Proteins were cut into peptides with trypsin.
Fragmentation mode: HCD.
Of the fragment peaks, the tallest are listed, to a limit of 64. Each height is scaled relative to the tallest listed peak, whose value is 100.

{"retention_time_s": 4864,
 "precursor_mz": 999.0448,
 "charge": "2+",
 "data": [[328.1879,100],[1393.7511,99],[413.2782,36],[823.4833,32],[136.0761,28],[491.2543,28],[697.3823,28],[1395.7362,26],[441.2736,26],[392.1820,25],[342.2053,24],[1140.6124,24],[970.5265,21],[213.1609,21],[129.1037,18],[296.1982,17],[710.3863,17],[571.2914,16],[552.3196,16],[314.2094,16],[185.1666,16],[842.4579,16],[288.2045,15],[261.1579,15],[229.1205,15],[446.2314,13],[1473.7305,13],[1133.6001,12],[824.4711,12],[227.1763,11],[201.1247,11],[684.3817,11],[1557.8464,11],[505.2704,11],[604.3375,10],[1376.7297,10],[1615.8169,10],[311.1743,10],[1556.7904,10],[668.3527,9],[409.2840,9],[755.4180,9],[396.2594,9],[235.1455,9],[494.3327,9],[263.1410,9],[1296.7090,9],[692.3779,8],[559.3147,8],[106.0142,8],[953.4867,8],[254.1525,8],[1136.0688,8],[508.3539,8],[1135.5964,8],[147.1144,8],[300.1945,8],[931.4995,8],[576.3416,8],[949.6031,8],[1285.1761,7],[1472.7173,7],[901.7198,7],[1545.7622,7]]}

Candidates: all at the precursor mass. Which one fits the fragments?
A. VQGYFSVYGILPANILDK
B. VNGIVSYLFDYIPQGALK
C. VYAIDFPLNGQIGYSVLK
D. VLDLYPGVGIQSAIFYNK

Choice D, VLDLYPGVGIQSAIFYNK.

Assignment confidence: very strong
Matched peaks: 129.1037 = y1-H2O | 136.0761 = imm(Y) | 147.1144 = y1 | 185.1666 = a2 | 201.1247 = internal LD-CO | 213.1609 = b2 | 229.1205 = internal LD | 254.1525 = internal PGV | 261.1579 = y2 | 300.1945 = a3 | 311.1743 = internal PGVG | 328.1879 = b3 | 342.2053 = internal LDL | 392.1820 = internal DLY | 413.2782 = a4 | 441.2736 = b4 | 505.2704 = internal LDLY | 552.3196 = internal PGVGIQ | 571.2914 = y4 | 576.3416 = a5 | 604.3375 = b5 | 684.3817 = y5 | 697.3823 = y13++ | 755.4180 = y6 | 842.4579 = y7 | 953.4867 = y8-NH3 | 1140.6124 = y10 | 1296.7090 = y12 | 1376.7297 = y13-NH3 | 1393.7511 = y13